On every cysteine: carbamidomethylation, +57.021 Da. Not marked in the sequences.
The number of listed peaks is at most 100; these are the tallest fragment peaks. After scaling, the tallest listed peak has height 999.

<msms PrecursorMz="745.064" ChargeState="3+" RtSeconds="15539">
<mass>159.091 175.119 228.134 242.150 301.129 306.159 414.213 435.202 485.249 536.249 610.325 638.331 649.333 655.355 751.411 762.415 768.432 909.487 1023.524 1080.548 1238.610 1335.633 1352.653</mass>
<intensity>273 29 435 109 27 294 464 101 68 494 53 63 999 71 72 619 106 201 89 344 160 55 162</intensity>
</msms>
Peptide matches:
1) INWLAGIINGTGNFILTEMR (confident)
Formula: C101H161N27O28S
Cleavages seen: 15 of 19
Protein match: Homoserine dehydrogenase (hom, Q88MU8)
Residues the ladder does not order: I1-N2, L4-G6, G10-T11
Fragment assignments: y1+ = 175.12; y2+ = 306.16; y3+ = 435.20; y4+ = 536.25; y5+ = 649.33; y6+ = 762.42; y7+ = 909.49; y8+ = 1023.52; y9+ = 1080.55; y11+ = 1238.61; y12+ = 1352.65; b2+ = 228.13; b3+ = 414.21; b6+ = 655.36; b7+ = 768.43; y12-NH3+ = 1335.63; b6-NH3+ = 638.33; b7-NH3+ = 751.41; int LAG = 242.15; int NW = 301.13; int NWLA = 485.25; Imm-W = 159.09

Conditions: Source species: Pseudomonas putida KT2440. Sample details: strain: PaW85 (KT2440 isogenic); material: whole cells; genotype: truA deletion; medium: M9 glucose + casamino acids; time: mid-log phase. Proteolysis: trypsin. Data were collected on LTQ Orbitrap XL.